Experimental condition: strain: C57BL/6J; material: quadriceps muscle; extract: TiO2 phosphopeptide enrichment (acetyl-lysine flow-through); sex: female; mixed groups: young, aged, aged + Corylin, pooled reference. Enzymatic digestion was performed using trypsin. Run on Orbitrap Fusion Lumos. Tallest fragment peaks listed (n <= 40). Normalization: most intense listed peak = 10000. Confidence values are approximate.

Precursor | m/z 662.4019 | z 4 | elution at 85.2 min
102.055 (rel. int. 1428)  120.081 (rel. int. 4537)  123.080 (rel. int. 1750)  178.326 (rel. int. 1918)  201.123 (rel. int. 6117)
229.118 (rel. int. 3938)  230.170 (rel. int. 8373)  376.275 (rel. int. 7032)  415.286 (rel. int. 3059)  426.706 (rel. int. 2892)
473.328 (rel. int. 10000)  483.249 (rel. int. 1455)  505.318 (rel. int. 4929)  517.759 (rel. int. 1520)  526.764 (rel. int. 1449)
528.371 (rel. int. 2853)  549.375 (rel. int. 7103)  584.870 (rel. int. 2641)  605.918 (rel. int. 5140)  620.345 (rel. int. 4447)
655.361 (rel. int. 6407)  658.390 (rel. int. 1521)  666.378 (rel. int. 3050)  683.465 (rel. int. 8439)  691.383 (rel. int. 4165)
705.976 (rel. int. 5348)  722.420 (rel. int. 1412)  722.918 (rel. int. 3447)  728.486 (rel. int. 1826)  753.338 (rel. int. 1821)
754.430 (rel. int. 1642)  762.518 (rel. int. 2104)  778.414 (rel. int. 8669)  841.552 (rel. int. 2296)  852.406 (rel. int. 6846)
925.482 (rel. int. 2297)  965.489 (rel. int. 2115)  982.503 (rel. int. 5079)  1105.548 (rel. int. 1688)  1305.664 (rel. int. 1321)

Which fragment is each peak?
- y1+, 376.28
- y2+, 473.33
- y4+, 683.47
- y6++, 549.38
- y7++, 605.92
- y9++, 705.98
- y10++, 762.52
- y12++, 841.55
- b5+, 753.34
- b6+, 852.41
- b7+, 965.49
- b5-H3PO4+, 655.36
- b6-H3PO4+, 754.43
- b9-H2O+, 1105.55
- b11-H2O+, 1305.66
- int LS, 201.12
- int GK[TMT6plex], 415.29
- int LGK[TMT6plex], 528.37
- whole tag, 230.17

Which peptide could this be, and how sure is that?
[TMT6plex]-AGDS[Phospho]IVLSAISILGK[TMT6plex]PLPK[TMT6plex] (prob. 99%)

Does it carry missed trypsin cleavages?
Zero.

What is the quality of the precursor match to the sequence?
Taking 662.4008 as the calculated m/z, the error equals +1.6 ppm.

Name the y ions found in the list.
y1, y2, y4, y6, y7, y9, y10 and y12.